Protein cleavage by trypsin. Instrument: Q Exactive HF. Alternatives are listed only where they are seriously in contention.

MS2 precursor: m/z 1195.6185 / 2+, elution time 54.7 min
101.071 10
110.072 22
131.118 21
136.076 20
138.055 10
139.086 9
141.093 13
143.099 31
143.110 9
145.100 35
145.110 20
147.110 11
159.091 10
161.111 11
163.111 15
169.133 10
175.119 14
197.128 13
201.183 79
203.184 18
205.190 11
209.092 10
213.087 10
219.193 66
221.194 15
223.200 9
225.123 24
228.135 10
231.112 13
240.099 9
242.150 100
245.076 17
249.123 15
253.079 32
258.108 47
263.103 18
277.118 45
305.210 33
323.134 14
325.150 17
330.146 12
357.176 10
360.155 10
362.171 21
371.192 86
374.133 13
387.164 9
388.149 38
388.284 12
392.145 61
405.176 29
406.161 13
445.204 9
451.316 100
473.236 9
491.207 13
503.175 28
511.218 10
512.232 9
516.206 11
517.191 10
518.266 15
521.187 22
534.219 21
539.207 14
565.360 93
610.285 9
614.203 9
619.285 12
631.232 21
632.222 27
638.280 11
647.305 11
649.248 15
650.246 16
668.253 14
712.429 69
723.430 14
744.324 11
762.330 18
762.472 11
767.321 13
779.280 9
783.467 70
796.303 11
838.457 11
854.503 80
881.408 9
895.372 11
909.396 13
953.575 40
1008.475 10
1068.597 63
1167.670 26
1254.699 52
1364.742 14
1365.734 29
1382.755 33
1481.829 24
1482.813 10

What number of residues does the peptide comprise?
18 residues.

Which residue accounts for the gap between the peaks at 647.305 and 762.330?
Between the peaks lies a gap of 115.025, matching aspartate (D), for which the residue mass is 115.027.

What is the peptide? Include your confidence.
1. IQEFEDFVQSVDVAAFNK[iTRAQ8plex]	almost certain

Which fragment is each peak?
451.316 (y1), 565.360 (y2), 712.429 (y3), 783.467 (y4), 854.503 (y5), 953.575 (y6), 1068.597 (y7), 1167.670 (y8), 1254.699 (y9), 1382.755 (y10), 1481.829 (y11), 242.150 (b2), 371.192 (b3), 518.266 (b4), 647.305 (b5), 762.330 (b6), 909.396 (b7), 1008.475 (b8), 1364.742 (y10-H2O), 1365.734 (y10-NH3), 225.123 (b2-NH3), 744.324 (b6-H2O), 881.408 (a7), 228.135 (int VQ), 240.099 (int QE-H2O), 245.076 (int ED), 249.123 (int EF-CO), 258.108 (int QE), 263.103 (int DF), 277.118 (int EF), 357.176 (int DVAA), 362.171 (int DFV), 374.133 (int FED-H2O), 387.164 (int QEF-H2O), 388.149 (int EFE-H2O), 392.145 (int FED), 405.176 (int QEF), 406.161 (int EFE), 521.187 (int EFED), 534.219 (int QEFE), 101.071 (imm. Q), 305.210 (tag ion)